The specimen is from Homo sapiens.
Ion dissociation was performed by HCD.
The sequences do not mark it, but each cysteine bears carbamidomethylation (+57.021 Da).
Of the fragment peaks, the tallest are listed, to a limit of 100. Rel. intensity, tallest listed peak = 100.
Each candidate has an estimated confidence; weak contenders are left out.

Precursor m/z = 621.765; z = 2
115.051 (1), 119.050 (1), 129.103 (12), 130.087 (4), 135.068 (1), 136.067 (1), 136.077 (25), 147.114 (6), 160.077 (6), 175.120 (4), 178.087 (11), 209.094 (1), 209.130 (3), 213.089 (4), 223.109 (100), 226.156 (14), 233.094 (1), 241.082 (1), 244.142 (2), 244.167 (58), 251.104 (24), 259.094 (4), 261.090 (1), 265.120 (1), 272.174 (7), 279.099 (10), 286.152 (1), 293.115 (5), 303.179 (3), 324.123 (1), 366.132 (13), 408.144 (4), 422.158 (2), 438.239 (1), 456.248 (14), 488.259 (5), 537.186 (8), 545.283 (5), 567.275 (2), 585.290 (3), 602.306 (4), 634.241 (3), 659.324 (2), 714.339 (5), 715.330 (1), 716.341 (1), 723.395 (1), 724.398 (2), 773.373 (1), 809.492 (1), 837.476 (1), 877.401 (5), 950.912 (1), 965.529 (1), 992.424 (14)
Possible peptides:
  SYDYEEPDPK | secure, 99%
PTMs: none | Monoisotopic mass: 1241.5088 Da | Share of listed intensity explained: 82% | Bonds covered: 7 of 9 | Protein match: Protein unc-45 homolog A (UNC45A, Q9H3U1) | Location: 599-608 | Species: Homo sapiens | Residues the ladder does not order: S1-Y2, P7-D8
Explained peaks: 223.109 a2 | 244.167 y2 | 136.077 immonium Y | 251.104 b2 | 456.248 y4 | 226.156 y2-H2O | 992.424 y8 | 366.132 b3 | 129.103 y1-H2O | 279.099 internal-YD | 537.186 internal-DYEE | 147.114 y1 | 714.339 y6 | 877.401 y7 | 293.115 internal-YE | 213.089 internal-PD | 408.144 internal-DYE | 130.087 y1-NH3 | 259.094 internal-EE | 585.290 y5 | 422.158 internal-YEE | 567.275 y5-H2O | 233.094 b2-H2O | 241.082 internal-EE-H2O | 265.120 internal-YE-CO | 438.239 y4-H2O